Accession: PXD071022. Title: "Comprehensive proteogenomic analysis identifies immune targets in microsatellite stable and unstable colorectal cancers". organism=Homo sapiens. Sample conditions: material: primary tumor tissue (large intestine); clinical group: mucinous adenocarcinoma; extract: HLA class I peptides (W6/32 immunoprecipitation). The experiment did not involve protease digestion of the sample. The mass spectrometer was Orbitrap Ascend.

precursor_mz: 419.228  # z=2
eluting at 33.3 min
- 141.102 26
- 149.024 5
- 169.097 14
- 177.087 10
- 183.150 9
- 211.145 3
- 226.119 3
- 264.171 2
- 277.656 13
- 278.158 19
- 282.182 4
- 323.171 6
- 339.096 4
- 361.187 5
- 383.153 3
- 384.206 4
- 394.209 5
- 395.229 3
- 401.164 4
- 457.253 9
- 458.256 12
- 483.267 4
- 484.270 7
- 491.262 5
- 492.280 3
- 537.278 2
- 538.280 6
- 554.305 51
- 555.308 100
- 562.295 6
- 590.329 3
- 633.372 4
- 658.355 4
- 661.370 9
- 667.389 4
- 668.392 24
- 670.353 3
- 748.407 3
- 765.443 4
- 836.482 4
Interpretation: APPQPAVSA (prob. 0.99)
Modified residues: none
Elemental formula: C37H60N10O12
Intensity explained: 20%
Bond coverage: 6 of 8
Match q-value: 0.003
Protein's organism: Homo sapiens
Precursor neutral mass: 836.441 Da
Fragment ions:
  177.09 y2
  169.10 b2
  394.21 b4
  491.26 b5
  562.30 b6
  661.37 b7
  748.41 b8
  141.10 a2
  633.37 a7
Another precursor seems to contribute: APLPGGPRA, charge 2, m/z 418.24; its peaks: b3 282.18, y5 457.25, y6 554.31, b7 590.33, y7 667.39